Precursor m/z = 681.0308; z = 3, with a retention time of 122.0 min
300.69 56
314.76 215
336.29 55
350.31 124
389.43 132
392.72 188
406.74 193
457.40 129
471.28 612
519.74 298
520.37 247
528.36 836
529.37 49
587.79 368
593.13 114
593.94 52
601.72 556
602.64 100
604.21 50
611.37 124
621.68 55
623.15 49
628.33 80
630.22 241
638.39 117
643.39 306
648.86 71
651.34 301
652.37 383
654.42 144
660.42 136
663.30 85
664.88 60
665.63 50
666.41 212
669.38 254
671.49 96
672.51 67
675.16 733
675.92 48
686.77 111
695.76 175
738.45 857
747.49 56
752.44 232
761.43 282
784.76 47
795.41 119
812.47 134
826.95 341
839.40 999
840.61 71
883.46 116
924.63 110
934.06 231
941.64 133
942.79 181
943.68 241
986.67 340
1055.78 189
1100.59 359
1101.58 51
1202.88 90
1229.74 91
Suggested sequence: [+229.1629]-RIEAIENFTSMMITR
ID confidence: almost certain
Other candidates: nothing close
Modified residues: a TMT 6/10/11-plex tag on the N-terminus
Molecular formula: C85[13C]4H150N23[15N]O26S2
Theoretical neutral mass: 2040.0699 Da
Precursor error: +0.3 ppm
Intensity explained: 72%
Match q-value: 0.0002
Residues whose order the peaks leave open: R1-E3
Assigned peaks:
300.69 56 unknown
314.76 215 b3^2
336.29 55 unknown
350.31 124 b4^2
389.43 132 y3
392.72 188 unknown
406.74 193 b5^2
457.40 129 unknown
471.28 612 a2 or b6^2
519.74 298 unknown
520.37 247 y4
528.36 836 b7^2
529.37 49 unknown
587.79 368 unknown
593.13 114 b8-H2O^2
593.94 52 unknown
601.72 556 b8^2
602.64 100 unknown
604.21 50 unknown
611.37 124 b3-NH3
621.68 55 unknown
623.15 49 unknown
628.33 80 b3
630.22 241 unknown
638.39 117 unknown
643.39 306 b9-H2O^2
648.86 71 unknown
651.34 301 y5
652.37 383 b9^2
654.42 144 unknown
660.42 136 unknown
663.30 85 unknown
664.88 60 unknown
665.63 50 unknown
666.41 212 unknown
669.38 254 unknown
671.49 96 unknown
672.51 67 unknown
675.16 733 parent-H2O^3
675.92 48 unknown
686.77 111 unknown
695.76 175 b10^2
738.45 857 y6
747.49 56 unknown
752.44 232 b11-H2O^2
761.43 282 b11^2
784.76 47 unknown
795.41 119 unknown
812.47 134 b5
826.95 341 b12^2
839.40 999 y7
840.61 71 unknown
883.46 116 b13^2
924.63 110 b6-NH3
934.06 231 b14^2
941.64 133 b6
942.79 181 unknown
943.68 241 unknown
986.67 340 y8
1055.78 189 b7
1100.59 359 y9
1101.58 51 y9 M+1
1202.88 90 b8
1229.74 91 y10

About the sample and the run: Sampled organism(s): Paratrimastix pyriformis. Conditions of this sample: material: cells; tmt channels: differential centrifugation subcellular fractions (LOPIT). enzyme=trypsin. The instrument was Orbitrap Fusion, and the fragmentation method was CID. Expect fragment mass errors of up to 0.5 m/z.